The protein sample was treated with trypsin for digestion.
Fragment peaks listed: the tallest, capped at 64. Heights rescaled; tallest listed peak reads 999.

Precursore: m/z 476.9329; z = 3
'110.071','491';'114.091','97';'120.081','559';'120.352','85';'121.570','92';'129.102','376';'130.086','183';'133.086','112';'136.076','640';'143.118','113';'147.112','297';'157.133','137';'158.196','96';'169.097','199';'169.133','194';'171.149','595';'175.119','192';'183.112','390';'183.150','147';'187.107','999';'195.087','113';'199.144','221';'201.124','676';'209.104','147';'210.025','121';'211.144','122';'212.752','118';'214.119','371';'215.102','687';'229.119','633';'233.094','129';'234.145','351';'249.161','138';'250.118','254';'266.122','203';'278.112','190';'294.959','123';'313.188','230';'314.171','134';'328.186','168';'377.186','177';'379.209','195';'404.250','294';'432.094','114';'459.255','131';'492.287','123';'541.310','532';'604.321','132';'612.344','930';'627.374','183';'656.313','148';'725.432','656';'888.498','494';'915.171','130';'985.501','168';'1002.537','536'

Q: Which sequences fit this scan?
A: IDVVNYIAHGISK (very strong)

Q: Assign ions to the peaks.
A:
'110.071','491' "H immonium";'114.091','97' "?";'120.081','559' "?";'120.352','85' "?";'121.570','92' "?";'129.102','376' "y1-H2O";'130.086','183' "y1-NH3";'133.086','112' "?";'136.076','640' "Y immonium";'143.118','113' "?";'147.112','297' "y1";'157.133','137' "?";'158.196','96' "?";'169.097','199' "?";'169.133','194' "?";'171.149','595' "int VV-CO";'175.119','192' "?";'183.112','390' "?";'183.150','147' "?";'187.107','999' "int DV-CO";'195.087','113' "int HG";'199.144','221' "int VV";'201.124','676' "a2";'209.104','147' "int AH";'210.025','121' "?";'211.144','122' "?";'212.752','118' "?";'214.119','371' "int VN";'215.102','687' "int DV";'229.119','633' "b2";'233.094','129' "?";'234.145','351' "y2";'249.161','138' "?";'250.118','254' "int NY-CO";'266.122','203' "int AHG";'278.112','190' "int NY";'294.959','123' "?";'313.188','230' "int VVN";'314.171','134' "int DVV";'328.186','168' "b3";'377.186','177' "?";'379.209','195' "int IAHG";'404.250','294' "y4";'432.094','114' "?";'459.255','131' "?";'492.287','123' "?";'541.310','532' "y5";'604.321','132' "?";'612.344','930' "y6";'627.374','183' "?";'656.313','148' "?";'725.432','656' "y7";'888.498','494' "b8";'915.171','130' "?";'985.501','168' "y9-NH3";'1002.537','536' "y9"